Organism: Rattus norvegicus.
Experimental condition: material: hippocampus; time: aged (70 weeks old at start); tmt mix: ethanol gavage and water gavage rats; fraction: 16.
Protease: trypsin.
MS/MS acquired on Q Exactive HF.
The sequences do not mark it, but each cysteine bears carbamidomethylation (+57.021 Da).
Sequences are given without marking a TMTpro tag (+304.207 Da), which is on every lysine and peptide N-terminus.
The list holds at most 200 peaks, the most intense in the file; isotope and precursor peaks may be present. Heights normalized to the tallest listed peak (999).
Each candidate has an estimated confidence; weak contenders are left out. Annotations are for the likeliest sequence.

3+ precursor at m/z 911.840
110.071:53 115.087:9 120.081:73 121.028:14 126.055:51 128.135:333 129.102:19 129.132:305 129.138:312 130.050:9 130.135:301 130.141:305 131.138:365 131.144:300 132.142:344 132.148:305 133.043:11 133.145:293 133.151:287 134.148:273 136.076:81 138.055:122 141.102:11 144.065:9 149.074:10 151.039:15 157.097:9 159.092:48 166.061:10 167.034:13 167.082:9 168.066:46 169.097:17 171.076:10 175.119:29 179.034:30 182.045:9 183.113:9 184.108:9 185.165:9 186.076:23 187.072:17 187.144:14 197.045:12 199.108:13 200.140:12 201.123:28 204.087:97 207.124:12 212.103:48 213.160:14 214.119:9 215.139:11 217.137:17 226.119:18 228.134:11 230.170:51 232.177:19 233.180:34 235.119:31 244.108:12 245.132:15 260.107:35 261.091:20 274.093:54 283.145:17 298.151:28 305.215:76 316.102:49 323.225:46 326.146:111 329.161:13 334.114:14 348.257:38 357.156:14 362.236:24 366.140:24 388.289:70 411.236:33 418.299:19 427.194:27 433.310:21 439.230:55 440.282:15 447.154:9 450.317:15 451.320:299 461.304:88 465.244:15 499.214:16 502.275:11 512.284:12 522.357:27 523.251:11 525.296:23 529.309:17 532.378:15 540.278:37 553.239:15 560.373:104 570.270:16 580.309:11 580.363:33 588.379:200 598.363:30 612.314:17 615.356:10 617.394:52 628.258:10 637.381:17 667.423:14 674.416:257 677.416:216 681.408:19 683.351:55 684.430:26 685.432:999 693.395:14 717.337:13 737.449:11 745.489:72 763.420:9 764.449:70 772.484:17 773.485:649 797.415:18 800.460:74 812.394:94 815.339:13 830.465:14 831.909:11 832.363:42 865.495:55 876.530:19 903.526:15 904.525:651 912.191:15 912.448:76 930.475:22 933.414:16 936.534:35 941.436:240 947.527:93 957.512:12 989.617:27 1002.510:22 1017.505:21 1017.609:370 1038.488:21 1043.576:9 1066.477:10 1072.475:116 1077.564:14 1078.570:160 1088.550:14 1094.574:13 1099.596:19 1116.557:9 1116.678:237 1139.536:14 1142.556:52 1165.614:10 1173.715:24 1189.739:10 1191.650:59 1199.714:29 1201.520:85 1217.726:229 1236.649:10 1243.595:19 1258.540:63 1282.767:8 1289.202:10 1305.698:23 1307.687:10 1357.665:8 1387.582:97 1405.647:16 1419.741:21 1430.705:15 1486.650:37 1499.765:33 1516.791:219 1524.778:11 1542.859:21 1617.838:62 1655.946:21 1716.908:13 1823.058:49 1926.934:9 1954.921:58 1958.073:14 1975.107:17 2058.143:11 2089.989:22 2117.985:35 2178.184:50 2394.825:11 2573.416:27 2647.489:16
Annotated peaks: 110.07 = Imm-H, 120.08 = Imm-F, 128.14 = reporter ion, 129.10 = int VG-CO, 129.13 = reporter ion, 129.14 = reporter ion, 130.14 = reporter ion, 130.14 = reporter ion, 131.14 = reporter ion, 131.14 = reporter ion, 132.14 = reporter ion, 132.15 = reporter ion, 133.15 = reporter ion, 133.15 = reporter ion, 134.15 = reporter ion, 157.10 = int VG, 183.11 = int VT-H2O, 184.11 = int PN-CO, 185.17 = int IV-CO, 199.11 = int TP, 200.14 = int NI-CO, 201.12 = int VT, 207.12 = int PH-CO, 212.10 = int PN, 213.16 = int IV, 214.12 = int VGG, 217.14 = int MI-CO, 228.13 = int NI, 235.12 = int PH, 245.13 = int MI, 305.22 = intact tag, 326.15 = int PNN, 362.24 = b1, 427.19 = int TPNN, 433.31 = a2, 439.23 = int PNNI, 451.32 = y1, 461.30 = b2, 532.38 = a3, 560.37 = b3, 570.27 = int PNNIM, 588.38 = y2, 617.39 = b4, 667.42 = y3-H2O, 674.42 = b5, 685.43 = y3, 717.34 = int PNNIMF, 745.49 = a6, 773.49 = b6, 800.46 = y4, 876.53 = a7, 904.53 = b7, 947.53 = y5, 989.62 = a8, 1017.61 = b8, 1078.57 = y6, 1116.68 = b9, 1191.65 = y7, 1199.71 = b10-H2O, 1217.73 = b10, 1305.70 = y8, 1419.74 = y9, 1499.77 = y10-NH3, 1516.79 = y10, 1542.86 = b13, 1617.84 = y11, 1655.95 = b14, 1716.91 = y12
Best hit: GVVGGVMIVTPNNIMFDPHK - 99%
Modifications: only the fixed ones
Explained intensity: 71%
Bond coverage: 19 of 19
Order taken from the database: none